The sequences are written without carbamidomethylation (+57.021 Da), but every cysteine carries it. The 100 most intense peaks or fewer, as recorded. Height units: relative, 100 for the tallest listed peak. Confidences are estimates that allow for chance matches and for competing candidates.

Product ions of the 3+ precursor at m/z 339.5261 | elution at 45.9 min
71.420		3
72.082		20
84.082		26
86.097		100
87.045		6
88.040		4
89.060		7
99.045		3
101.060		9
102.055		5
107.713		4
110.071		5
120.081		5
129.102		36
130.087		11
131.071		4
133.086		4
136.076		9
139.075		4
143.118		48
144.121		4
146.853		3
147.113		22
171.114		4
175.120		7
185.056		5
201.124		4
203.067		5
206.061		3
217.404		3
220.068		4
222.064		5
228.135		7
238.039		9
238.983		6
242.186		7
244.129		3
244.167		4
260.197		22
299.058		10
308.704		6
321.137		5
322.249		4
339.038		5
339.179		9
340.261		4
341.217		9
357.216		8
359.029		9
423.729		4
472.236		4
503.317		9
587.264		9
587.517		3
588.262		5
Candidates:
1. GLDDIKDLK | 98%
PTMs: none
Precursor error: +1.5 ppm
Explained intensity: 58%
Bonds covered: 5 of 8
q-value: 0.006
Organism: Homo sapiens
Measured neutral mass: 1015.556 Da
Order taken from the database: G1-L2, K6-D7
Peaks accounted for: 84.082: imm. K-17; 86.097: imm. L/I; 88.040: imm. D; 129.102: y1-18; 130.087: y1-17; 143.118: a2; 144.121: a2 M+1; 147.113: y1; 171.114: b2; 242.186: y2-18; 244.129: int(KD); 260.197: y2; 308.704: y5^2; 357.216: y3-18; 423.729: y7^2; 503.317: y4

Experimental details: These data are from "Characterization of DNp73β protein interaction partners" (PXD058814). Species of origin: Homo sapiens. Protease: trypsin. Data were collected with HCD fragmentation on Q Exactive HF.